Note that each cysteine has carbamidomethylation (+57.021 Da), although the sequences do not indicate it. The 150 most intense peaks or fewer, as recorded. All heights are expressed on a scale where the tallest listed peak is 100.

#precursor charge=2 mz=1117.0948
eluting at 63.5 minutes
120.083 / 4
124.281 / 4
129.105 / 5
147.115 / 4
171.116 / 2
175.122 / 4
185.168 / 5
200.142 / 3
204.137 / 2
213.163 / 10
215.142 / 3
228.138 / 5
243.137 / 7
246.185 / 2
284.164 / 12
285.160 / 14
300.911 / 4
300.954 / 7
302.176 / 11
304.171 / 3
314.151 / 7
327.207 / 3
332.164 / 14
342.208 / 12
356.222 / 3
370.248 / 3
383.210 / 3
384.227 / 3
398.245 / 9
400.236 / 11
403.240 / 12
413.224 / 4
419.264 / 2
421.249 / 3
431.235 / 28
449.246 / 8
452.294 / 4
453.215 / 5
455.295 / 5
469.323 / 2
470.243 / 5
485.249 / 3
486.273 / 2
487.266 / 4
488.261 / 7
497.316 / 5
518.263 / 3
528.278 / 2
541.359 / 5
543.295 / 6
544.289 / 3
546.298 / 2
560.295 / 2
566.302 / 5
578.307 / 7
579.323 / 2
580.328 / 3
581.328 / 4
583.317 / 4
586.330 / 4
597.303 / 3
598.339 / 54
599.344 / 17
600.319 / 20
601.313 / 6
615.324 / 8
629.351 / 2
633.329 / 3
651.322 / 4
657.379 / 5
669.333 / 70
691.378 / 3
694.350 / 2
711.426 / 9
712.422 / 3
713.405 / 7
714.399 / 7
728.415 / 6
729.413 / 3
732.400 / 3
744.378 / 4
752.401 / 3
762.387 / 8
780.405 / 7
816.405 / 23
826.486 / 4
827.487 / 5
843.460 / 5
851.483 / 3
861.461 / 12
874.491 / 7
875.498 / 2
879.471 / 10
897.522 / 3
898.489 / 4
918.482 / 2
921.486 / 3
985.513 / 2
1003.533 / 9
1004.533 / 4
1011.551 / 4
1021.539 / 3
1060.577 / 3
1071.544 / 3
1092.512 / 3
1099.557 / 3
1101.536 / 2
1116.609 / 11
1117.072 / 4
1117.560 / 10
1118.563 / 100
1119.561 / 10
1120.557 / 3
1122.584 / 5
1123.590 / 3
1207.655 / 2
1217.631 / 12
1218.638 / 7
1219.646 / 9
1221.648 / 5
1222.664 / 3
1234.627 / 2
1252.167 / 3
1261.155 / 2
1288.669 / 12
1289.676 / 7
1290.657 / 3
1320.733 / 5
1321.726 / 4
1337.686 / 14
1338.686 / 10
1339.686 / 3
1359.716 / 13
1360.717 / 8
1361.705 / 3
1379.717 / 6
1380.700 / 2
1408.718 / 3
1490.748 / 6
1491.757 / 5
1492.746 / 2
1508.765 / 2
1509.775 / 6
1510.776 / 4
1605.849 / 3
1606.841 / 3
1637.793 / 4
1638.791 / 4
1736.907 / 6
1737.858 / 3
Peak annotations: 120.083 imm(F), 129.105 y1-H2O+, 147.115 y1+, 171.116 b2+, 204.137 y2+, 285.160 b3+, 370.248 a4+, 398.245 b4+, 497.316 b5+, 543.295 y6+, 600.319 y7+, 713.405 y8+, 826.486 y9+, 897.522 y10+, 918.482 y18++, 1207.655 y12+, 1379.717 y14+, 1490.748 y15-H2O+, 1491.757 y15-H2O+ 13C, 1508.765 y15+, 1637.793 y16+, 1638.791 y16+ 13C
Best hit: GINLVVEEGDFYALLGPNGAGK - 0.90
Precursor error: +14.5 ppm
Explained intensity: 12%
Cleavages seen: 15 of 21
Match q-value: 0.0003
Residues the ladder does not order: G1-I2, G9-D10, F11-Y12, P17-A20

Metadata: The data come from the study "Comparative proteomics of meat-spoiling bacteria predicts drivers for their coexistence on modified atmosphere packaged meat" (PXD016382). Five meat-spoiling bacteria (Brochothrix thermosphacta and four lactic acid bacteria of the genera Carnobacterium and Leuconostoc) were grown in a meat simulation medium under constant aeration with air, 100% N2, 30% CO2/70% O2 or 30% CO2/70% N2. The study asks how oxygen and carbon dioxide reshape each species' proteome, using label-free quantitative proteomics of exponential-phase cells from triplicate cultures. The sample: material: bacterial cells; medium: meat simulation medium; time: exponential growth phase. Peptides were produced with trypsin as the protease. Instrument and fragmentation method: Q Exactive HF-X, HCD.